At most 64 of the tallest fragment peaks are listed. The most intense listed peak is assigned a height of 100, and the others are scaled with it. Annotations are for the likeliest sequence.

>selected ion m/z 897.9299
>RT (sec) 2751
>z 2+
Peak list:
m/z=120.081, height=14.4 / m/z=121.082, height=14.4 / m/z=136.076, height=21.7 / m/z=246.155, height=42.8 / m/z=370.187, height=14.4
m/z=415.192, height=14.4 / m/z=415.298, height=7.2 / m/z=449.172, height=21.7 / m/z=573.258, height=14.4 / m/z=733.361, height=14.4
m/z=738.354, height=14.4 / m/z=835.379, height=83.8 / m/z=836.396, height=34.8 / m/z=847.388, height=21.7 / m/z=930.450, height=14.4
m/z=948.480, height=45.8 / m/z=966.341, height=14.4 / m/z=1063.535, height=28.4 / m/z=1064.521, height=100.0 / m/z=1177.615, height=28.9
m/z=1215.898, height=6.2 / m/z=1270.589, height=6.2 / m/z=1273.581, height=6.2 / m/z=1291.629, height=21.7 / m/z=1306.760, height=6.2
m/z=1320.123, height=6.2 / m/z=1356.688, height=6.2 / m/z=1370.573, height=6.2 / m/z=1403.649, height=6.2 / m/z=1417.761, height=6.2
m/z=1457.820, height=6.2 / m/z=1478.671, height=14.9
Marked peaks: y2 +AR (246.155) | y6 (738.354) | y7 +P (835.379) | y8 +L (948.480) | y9 +D (1063.535) | y11 +DI (1291.629) | b8 (847.388) | y8-H2O (930.450) | y11-H2O (1273.581) | y12-NH3 (1403.649) | int(FGED) (449.172) | immonium F (120.081) | y7 M+1 (836.396)
Top hit: VAFGEDIDLPETFDAR
ID confidence: very likely, 90%
Calculated mass: 1793.8472 Da
Precursor mass error: -1.1 ppm
Cleavages seen: 6 of 15
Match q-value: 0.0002
Protein match: Cathepsin B (Ctsb, P10605)
Position in protein: 72-87

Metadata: Sample organism: Mus musculus. Conditioned medium concentrated on 5 kDa filters, TCA precipitated, short SDS-PAGE (GeLC), in-gel trypsin digestion; nanoLC C18 with DMSO/formic acid mobile phases on TripleTOF 6600, positive ESI, DDA and SWATH acquisition. Digestion was done with trypsin. Tandem mass spectra were obtained on TripleTOF 6600.